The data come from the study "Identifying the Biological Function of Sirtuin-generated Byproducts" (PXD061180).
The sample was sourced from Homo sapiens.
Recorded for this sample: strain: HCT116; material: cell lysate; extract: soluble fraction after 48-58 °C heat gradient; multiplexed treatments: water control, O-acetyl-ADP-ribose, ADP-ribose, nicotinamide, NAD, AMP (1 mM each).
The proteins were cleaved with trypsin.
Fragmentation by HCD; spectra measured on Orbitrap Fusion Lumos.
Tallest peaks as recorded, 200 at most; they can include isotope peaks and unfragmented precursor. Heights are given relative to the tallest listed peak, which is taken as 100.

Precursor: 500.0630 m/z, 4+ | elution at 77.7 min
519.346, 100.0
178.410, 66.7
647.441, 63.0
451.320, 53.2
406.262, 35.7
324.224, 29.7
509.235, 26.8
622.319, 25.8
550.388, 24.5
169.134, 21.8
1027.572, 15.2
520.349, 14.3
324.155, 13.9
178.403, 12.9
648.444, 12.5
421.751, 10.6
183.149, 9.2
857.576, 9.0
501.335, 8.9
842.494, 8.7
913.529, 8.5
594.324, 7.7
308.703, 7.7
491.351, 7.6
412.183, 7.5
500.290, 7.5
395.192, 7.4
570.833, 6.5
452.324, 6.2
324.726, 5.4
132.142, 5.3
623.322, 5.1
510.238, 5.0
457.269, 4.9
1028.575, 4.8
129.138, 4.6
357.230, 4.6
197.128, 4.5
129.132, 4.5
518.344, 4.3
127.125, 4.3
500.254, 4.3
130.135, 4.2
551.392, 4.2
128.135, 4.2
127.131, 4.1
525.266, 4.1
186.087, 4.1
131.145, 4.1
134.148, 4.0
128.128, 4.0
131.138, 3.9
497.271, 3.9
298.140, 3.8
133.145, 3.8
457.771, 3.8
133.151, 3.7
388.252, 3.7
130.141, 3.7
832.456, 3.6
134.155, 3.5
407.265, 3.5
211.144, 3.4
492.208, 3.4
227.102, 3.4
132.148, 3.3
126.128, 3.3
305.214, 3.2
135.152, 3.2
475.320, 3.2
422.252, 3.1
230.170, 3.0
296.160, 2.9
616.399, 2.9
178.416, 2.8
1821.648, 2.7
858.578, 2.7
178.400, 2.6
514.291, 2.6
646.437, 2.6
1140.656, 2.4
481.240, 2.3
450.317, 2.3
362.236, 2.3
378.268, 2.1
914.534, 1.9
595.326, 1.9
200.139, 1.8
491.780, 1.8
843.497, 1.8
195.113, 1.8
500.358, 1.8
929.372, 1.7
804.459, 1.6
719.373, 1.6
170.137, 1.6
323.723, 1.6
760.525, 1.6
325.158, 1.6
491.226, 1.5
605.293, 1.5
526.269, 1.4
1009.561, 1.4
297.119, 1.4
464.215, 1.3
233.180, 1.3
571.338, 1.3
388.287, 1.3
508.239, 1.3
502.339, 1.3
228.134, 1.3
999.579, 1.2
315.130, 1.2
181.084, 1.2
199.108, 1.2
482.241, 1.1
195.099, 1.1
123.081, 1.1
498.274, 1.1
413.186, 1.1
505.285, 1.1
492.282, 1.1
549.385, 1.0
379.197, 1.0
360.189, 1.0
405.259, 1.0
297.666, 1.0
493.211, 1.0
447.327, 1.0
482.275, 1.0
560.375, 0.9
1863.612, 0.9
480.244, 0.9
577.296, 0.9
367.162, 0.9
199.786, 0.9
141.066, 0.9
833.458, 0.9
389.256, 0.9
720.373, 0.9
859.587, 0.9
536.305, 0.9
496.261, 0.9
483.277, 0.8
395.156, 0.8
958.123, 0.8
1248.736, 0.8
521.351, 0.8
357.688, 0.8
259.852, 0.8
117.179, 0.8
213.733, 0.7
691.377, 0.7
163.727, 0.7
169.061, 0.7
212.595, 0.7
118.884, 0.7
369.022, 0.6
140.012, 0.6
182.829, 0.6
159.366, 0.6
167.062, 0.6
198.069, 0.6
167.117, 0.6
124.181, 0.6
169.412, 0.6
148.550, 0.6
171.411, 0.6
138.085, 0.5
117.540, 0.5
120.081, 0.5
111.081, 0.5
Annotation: 451.32 is y1, 550.39 is y2, 647.44 is y3, 324.22 is y3^2, 760.53 is y4, 857.58 is y5, 406.26 is b1, 519.35 is b2, 616.40 is b3, 842.49 is b5, 913.53 is b6, 1027.57 is b7, 1140.66 is b8, 1009.56 is b7-H2O, 378.27 is a1, 491.35 is a2, 999.58 is a7, 167.12 is internal PP-CO, 169.13 is internal PV-CO, 183.15 is internal IP-CO, 186.09 is internal AN, 195.11 is internal PP, 197.13 is internal PV, 199.11 is internal PE-CO, 200.14 is internal NI-CO, 211.14 is internal IP, 227.10 is internal PE, 228.13 is internal NI, 297.12 is internal EAN-H2O, 298.14 is internal PEA, 315.13 is internal EAN, 324.16 is internal PPE, 395.19 is internal PPEA, 407.27 is internal PIPV, 412.18 is internal PEAN, 509.24 is internal PPEAN, 525.27 is internal PEANI, 622.32 is internal PPEANI, 305.21 is intact tag, 126.13 is tag reporter, 127.13 is tag reporter, 127.13 is tag reporter, 128.13 is tag reporter, 128.14 is tag reporter, 129.13 is tag reporter, 129.14 is tag reporter, 130.14 is tag reporter, 130.14 is tag reporter, 131.14 is tag reporter, 131.15 is tag reporter, 132.14 is tag reporter, 132.15 is tag reporter, 133.15 is tag reporter, 133.15 is tag reporter, 134.15 is tag reporter, 134.16 is tag reporter, 135.15 is tag reporter, 170.14 is internal PV-CO+i, 324.73 is y3^2+i, 325.16 is internal PPE+i, 413.19 is internal PEAN+i, 452.32 is y1+i, 510.24 is internal PPEAN+i, 520.35 is b2+i, 521.35 is b2+2i, 526.27 is internal PEANI+i, 551.39 is y2+i, 623.32 is internal PPEANI+i, 648.44 is y3+i, 843.50 is b5+i, 858.58 is y5+i, 859.59 is y5+2i, 914.53 is b6+i, 1028.58 is b7+i
Candidate: [TMTpro]-TIPPEANIPIPVK[TMTpro]
Confidence: 0.99
Formula: C81[13C]14H159N17[15N]4O24 | Error: +0.6 ppm | Explained intensity: 71% | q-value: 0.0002 | Residues whose order the peaks leave open: P4-E5